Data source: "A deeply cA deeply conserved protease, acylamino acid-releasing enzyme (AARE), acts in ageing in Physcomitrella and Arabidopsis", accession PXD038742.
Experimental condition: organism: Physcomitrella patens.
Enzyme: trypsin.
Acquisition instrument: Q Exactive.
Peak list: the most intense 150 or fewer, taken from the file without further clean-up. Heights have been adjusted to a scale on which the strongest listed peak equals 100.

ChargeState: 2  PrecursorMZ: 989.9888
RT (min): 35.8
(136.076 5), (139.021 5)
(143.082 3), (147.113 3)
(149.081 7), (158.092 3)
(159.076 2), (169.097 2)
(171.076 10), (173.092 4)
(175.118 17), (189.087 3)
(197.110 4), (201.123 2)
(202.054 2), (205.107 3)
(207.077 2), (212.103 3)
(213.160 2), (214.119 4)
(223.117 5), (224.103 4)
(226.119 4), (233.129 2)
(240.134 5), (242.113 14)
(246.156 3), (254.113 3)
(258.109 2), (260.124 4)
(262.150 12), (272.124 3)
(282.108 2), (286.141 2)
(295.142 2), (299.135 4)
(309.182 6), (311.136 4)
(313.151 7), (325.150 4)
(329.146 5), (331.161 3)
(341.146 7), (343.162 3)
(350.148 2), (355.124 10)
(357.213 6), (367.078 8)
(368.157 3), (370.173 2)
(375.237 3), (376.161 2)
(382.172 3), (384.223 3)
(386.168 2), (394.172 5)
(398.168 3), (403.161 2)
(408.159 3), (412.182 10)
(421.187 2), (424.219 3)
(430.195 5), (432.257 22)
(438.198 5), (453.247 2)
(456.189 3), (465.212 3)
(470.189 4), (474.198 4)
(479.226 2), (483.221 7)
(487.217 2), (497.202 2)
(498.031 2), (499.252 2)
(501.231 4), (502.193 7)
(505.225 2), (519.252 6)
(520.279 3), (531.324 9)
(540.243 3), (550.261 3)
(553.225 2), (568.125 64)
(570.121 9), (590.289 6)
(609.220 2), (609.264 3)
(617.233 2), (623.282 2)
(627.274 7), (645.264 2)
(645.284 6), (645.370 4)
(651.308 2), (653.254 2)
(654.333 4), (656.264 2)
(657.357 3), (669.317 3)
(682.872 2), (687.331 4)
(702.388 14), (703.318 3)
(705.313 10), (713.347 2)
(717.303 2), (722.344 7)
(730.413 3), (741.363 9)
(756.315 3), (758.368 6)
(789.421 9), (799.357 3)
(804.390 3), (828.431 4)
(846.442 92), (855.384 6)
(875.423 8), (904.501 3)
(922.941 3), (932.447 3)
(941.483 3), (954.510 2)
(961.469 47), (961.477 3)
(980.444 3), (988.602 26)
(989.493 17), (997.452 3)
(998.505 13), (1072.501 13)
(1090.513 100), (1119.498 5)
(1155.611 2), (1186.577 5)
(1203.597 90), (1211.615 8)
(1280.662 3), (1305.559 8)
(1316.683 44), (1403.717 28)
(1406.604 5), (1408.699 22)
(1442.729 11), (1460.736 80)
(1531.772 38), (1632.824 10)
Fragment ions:
158.092 y1-NH3
159.076 b2
171.076 internal ST-H2O
173.092 internal TA
175.118 y1
189.087 internal ST
201.123 internal SL
214.119 internal NV
242.113 b3-H2O
260.124 b3
262.150 y2
329.146 b4-H2O
357.213 internal VGIS
375.237 y3
384.223 internal NVGI
430.195 b5-H2O
432.257 y4
501.231 b6-H2O
531.324 y5
645.284 b8-H2O
645.370 y6
702.388 y7
758.368 b9-H2O
789.421 y8
828.431 y9-H2O
846.442 y9
961.469 y10
1072.501 y11-H2O
1090.513 y11
1186.577 y12-NH3
1203.597 y12
1316.683 y13
1403.717 y14
1442.729 y15-H2O
1460.736 y15
1531.772 y16
1632.824 y17
Match: ASTSTAGSLIEDGSGNVGISR, 99%
Chemical formula: C79H135N25O34
Theoretical neutral mass: 1977.9603 Da
Error: +1.4 ppm
Share of listed intensity explained: 57%
Cleavages seen: 19 of 20
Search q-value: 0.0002
From protein: DNA-directed RNA polymerase III subunit RPC5 (LOC112278847, A9RV70)
Observed mass: 1977.963 Da
Order not shown by the fragments: A1-S2